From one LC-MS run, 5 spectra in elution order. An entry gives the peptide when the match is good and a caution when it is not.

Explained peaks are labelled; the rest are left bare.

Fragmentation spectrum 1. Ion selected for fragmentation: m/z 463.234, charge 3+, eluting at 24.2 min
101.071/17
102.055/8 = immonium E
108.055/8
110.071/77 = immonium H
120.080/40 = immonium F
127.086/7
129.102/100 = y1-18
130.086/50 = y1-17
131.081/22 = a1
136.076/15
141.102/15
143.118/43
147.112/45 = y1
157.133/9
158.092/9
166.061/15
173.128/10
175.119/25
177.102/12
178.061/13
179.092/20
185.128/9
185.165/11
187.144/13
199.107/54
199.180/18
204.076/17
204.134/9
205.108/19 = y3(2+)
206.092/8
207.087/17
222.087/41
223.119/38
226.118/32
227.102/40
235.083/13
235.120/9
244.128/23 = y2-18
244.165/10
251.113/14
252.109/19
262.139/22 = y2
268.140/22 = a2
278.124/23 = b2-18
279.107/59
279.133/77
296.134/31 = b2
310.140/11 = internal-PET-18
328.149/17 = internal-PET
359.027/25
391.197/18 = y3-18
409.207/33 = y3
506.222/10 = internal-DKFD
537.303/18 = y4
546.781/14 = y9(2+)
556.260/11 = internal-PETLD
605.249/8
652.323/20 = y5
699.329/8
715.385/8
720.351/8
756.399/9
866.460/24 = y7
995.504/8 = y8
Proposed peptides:
1) [+57.0215]-THPETLDKFDK	50%
2) TH[+57.0215]PETLDKFDK	25%
The doubt is over which residue is modified.

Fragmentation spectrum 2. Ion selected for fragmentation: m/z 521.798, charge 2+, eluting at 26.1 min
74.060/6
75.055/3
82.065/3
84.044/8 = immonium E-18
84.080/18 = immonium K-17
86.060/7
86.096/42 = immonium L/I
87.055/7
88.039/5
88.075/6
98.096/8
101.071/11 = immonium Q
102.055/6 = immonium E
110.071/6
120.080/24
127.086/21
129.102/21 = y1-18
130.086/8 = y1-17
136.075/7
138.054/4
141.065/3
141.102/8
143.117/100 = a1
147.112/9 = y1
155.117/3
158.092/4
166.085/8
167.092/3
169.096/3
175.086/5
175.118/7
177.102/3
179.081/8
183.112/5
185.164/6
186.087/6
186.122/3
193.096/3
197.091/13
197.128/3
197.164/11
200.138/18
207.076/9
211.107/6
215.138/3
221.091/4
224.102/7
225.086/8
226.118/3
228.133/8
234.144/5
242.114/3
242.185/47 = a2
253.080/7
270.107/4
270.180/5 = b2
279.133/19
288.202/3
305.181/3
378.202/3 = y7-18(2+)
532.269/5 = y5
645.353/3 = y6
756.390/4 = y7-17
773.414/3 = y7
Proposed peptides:
1) [+57.0215]-LVQLGQAEK	60%

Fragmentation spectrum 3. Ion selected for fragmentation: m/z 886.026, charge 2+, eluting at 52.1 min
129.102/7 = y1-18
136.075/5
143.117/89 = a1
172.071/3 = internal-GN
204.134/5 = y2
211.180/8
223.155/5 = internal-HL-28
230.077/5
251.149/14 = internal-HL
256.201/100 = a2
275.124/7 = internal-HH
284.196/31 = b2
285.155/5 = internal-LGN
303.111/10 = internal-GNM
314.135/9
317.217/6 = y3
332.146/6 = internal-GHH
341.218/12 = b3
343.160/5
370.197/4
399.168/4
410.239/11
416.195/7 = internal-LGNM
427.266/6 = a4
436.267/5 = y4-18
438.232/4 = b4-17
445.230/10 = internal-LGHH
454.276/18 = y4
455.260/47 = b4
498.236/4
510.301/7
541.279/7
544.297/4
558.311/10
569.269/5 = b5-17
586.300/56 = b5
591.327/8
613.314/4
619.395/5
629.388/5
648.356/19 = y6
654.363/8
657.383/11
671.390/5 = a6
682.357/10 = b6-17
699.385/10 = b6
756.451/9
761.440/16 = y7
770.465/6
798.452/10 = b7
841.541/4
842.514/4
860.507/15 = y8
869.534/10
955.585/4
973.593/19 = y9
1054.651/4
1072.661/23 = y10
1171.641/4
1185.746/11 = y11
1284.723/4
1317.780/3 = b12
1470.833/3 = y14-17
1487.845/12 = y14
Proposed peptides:
1) [+57.0215]-LLGNMIVIVLGHHLGK	70%

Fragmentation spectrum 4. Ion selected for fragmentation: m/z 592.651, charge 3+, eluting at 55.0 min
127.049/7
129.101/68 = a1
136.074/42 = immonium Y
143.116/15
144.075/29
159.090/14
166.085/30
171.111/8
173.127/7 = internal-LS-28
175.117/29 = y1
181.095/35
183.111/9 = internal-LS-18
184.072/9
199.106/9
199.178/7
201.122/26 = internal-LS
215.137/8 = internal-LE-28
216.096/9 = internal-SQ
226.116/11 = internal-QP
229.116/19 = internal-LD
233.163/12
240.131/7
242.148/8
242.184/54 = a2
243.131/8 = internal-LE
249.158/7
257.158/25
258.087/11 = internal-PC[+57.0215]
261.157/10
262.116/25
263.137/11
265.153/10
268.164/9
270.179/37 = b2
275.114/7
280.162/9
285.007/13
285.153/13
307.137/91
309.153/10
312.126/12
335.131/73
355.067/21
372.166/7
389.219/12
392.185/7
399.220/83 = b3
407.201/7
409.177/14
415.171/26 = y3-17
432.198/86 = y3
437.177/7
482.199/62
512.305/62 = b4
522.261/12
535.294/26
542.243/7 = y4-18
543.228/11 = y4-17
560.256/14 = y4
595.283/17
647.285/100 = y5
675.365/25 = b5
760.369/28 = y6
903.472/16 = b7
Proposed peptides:
1) [+57.0215]-VLELYLDLLSQPC[+57.0215]R	75%

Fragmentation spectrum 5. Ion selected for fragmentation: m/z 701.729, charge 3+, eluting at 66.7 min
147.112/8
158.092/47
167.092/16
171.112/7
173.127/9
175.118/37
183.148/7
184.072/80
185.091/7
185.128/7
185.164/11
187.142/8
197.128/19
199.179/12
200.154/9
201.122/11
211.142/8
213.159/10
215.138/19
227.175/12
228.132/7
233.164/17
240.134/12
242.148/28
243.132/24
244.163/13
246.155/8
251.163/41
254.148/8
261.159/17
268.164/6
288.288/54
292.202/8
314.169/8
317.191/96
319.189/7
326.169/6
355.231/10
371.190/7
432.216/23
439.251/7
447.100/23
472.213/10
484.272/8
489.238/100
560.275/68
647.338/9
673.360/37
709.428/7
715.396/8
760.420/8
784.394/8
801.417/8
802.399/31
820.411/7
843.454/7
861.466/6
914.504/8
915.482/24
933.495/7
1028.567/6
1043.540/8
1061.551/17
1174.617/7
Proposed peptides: unknown

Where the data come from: Runs compare knockout and wild-type samples across two acquisition batches. The later batch pairs liver and lung samples from individual knockout and wild-type animals; the earlier batch splits samples into H and L groups. Peptides were generated by digestion with trypsin. Fragment ions were generated by HCD.